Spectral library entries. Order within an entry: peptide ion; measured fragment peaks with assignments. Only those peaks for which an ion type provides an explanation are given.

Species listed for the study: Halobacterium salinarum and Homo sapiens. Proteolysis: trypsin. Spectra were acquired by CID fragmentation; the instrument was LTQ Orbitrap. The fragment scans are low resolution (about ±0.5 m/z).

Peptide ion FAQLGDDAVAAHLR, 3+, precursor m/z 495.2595
m/z:191.0; ab:68; assignment:a2+
m/z:218.9; ab:140; assignment:b2+
m/z:284.1; ab:24; assignment:y5++
m/z:288.2; ab:21; assignment:y2+
m/z:347.0; ab:145; assignment:b3+
m/z:369.2; ab:30; assignment:y7++
m/z:422.6; ab:227; assignment:y12+++
m/z:425.2; ab:35; assignment:y3+
m/z:426.6; ab:51; assignment:y8++
m/z:432.1; ab:39; assignment:a4+
m/z:443.1; ab:21; assignment:b4-NH3+
m/z:460.1; ab:161; assignment:b4+
m/z:461.1; ab:22; assignment:b4+ iso1
m/z:484.2; ab:46; assignment:y9++
m/z:512.8; ab:999; assignment:y10++
m/z:567.3; ab:80; assignment:y5+
m/z:568.2; ab:19; assignment:y5+ iso1
m/z:569.3; ab:722; assignment:y11++
m/z:633.3; ab:941; assignment:y12++
m/z:666.4; ab:24; assignment:y6+
m/z:668.8; ab:140; assignment:y13++
m/z:737.4; ab:21; assignment:y7+
Posterior probability: 0.99